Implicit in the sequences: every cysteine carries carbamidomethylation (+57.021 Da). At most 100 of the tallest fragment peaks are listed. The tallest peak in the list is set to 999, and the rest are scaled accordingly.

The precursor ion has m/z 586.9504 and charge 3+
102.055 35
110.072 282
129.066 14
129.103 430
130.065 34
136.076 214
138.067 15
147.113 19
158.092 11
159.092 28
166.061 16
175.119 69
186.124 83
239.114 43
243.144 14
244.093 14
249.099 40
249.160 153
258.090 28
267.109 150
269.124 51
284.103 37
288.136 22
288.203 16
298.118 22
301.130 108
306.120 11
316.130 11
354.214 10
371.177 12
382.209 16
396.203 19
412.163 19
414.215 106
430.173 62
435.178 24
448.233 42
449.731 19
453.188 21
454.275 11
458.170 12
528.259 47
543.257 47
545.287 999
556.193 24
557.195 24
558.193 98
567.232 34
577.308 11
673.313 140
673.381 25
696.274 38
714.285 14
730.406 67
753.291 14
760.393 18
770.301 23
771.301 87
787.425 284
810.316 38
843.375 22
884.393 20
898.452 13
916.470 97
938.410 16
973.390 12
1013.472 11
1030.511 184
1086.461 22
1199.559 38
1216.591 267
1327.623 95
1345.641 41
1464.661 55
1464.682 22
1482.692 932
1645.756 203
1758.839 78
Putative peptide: IYHEWNEGGKPCLR, probability 0.99
Modifications: only the fixed ones
Theoretical neutral mass: 1757.8308 Da
Error: -0.8 ppm
Bonds covered: 13 of 13
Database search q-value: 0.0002
From protein: Acetyl-CoA carboxylase, putative (Tb08.10K10.720, Q57YR7)
Measured neutral mass: 1757.829 Da
Order not shown by the fragments: none
Peak identities: 175.12 y1, 288.20 y2, 448.23 y3, 545.29 y4, 673.38 y5, 730.41 y6, 787.43 y7, 916.47 y8, 1030.51 y9, 1216.59 y10, 1345.64 y11, 1482.69 y12, 1645.76 y13, 414.22 b3, 543.26 b4, 843.38 b6, 1086.46 b9, 158.09 y1-NH3, 528.26 y4-NH3, 898.45 y8-H2O, 449.73 y8-H2O++, 1199.56 y10-NH3, 1327.62 y11-H2O, 1464.68 y12-H2O, 396.20 b3-H2O, 249.16 a2, 1758.84 precursor, 186.12 int(GK), 239.11 int(HE-CO), 243.14 int(GGK), 244.09 int(NE), 249.10 int(HE-H2O), 258.09 int(PC), 267.11 int(HE), 288.14 int(EW-CO), 298.12 int(EW-H2O), 301.13 int(YH), 316.13 int(EW), 371.18 int(PCL), 412.16 int(YHE-H2O), 430.17 int(YHE), 435.18 int(HEW-H2O), 453.19 int(HEW), 567.23 int(HEWN), 102.06 imm. E, 110.07 imm. H, 136.08 imm. Y, 159.09 imm. W

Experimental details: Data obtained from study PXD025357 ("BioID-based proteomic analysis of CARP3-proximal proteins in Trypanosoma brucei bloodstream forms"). Taxonomy: Trypanosoma brucei. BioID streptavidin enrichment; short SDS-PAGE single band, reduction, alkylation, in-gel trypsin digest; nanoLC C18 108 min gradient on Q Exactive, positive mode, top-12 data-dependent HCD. Experimental condition: material: cells; time: bloodstream form. Protease for the digest: trypsin. Spectra were acquired on Q Exactive. The software merged each recognised isotope cluster into one peak at charge 1.